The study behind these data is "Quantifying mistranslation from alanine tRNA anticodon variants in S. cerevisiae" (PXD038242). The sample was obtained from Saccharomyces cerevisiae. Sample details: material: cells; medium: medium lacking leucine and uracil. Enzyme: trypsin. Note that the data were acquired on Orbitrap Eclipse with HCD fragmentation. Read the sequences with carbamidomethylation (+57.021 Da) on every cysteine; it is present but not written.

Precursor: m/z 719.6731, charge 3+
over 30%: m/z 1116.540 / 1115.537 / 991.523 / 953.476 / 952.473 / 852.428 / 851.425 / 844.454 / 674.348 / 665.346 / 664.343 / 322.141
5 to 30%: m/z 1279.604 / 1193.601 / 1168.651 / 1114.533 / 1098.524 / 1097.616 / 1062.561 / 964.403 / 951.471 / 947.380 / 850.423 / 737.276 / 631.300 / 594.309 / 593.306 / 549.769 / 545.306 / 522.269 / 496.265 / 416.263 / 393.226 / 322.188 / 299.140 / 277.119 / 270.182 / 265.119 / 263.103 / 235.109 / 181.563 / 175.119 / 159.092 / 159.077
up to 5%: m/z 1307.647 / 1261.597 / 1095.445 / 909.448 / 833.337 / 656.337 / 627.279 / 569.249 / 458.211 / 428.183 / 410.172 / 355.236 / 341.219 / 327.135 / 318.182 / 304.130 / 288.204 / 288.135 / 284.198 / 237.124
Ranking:
1) FDANSSDINMAFK[Acetyl]EEGALR, 99%
Modified residues: acetylation on K13; Formula: C92H141N25O33S; Calculated monoisotopic mass: 2155.9844 Da; Backbone bonds with an ion: 12 of 18; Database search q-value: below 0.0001; Protein match: Importin beta SMX1 (SXM1, Q04175); Location: 416-434; Precursor neutral mass: 2155.997 Da
What each peak is: y1 (175.119), a2 (235.109), b2 (263.103), y2 (288.204), y4 (416.263), y8^2+ (496.265), y5 (545.306), y6-18 (656.337), y6 (674.348), b7 (737.276), b8-17 (833.337), y7 (844.454), b9-17 (947.380), b9 (964.403), y8 (991.523), y9 (1062.561), b10 (1095.445), y10 (1193.601), y11 (1307.647)